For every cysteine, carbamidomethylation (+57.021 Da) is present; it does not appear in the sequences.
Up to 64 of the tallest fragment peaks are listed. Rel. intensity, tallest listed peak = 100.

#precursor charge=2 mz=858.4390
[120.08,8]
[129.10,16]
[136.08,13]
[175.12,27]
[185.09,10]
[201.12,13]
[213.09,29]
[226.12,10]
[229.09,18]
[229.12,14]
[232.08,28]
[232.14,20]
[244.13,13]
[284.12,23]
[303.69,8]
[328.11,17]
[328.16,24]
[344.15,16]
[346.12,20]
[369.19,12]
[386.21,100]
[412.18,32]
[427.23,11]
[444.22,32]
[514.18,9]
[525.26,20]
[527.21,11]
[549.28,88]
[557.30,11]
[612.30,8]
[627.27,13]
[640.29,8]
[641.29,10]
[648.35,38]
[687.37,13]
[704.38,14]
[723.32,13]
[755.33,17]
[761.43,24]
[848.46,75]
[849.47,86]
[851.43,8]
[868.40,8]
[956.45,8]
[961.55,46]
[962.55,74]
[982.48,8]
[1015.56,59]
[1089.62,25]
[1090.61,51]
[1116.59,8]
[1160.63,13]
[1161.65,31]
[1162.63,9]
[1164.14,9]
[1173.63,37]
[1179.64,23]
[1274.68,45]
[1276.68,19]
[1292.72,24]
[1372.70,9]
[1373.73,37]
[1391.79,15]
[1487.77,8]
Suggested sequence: IDDPDAQLSLVYPNR
Est. probability: 99%
PTMs: none
Elemental formula: C75H118N20O26
Mass error: +6.3 ppm
Cleavages seen: 11 of 14
Observed mass: 1714.863 Da
Residues the ladder does not order: I1-D2, P4-D5, P13-N14
Annotated peaks:
ion	m/z
imm Y	136.08
y(1)	175.12
a(2)	201.12
b(2)	229.12
int. PDA	284.12
int. DDP	328.11
b(3)	344.15
y(3)-NH3	369.19
y(3)	386.21
int. PDAQ	412.18
y(4)	549.28
int. PDAQLS	612.30
b(6)	627.27
y(5)	648.35
b(7)	755.33
y(6)	761.43
y(7)	848.46
b(8)	868.40
y(8)	961.55
y(9)	1089.62
y(10)	1160.63
y(13)	1487.77

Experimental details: Derived from Burkholderia sp. H5.7(2011). Conditions of this sample: strain: SRS-46; genome: SAMN08567954; material: cells; treatment: untreated (no uranium); dose: 0 µM uranium; time: 1 day; medium: 4 M medium with 0.04% yeast extract. Protease: trypsin. The measurements were made on Q Exactive.